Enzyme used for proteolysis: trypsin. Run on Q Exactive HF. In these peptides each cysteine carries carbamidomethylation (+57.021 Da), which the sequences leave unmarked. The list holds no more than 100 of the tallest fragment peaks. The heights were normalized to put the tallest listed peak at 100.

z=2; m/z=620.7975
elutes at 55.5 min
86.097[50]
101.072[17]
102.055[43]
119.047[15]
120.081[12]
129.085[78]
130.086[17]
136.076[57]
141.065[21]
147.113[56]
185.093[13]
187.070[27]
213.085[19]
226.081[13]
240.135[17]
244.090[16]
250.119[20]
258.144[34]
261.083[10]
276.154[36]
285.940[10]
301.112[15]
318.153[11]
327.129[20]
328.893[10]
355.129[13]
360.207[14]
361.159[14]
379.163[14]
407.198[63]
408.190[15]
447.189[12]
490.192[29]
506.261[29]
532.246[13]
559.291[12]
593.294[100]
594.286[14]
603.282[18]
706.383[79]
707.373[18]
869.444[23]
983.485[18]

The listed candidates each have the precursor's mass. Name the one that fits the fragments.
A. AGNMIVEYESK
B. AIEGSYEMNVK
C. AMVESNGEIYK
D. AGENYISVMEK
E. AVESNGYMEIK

Selected: D, AGENYISVMEK.

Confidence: 0.99
Ions assigned:
593.294 → y5
706.383 → y6
407.198 → y3
136.076 → imm Y
147.113 → y1
86.097 → imm L/I
102.055 → imm E
276.154 → y2
258.144 → y2-H2O
506.261 → y4
187.070 → int. GE
869.444 → y7
983.485 → y8
101.072 → a2
130.086 → y1-NH3
244.090 → int. EN
301.112 → int. GEN
226.081 → int. EN-H2O
355.129 → b4-NH3
447.189 → int. SVME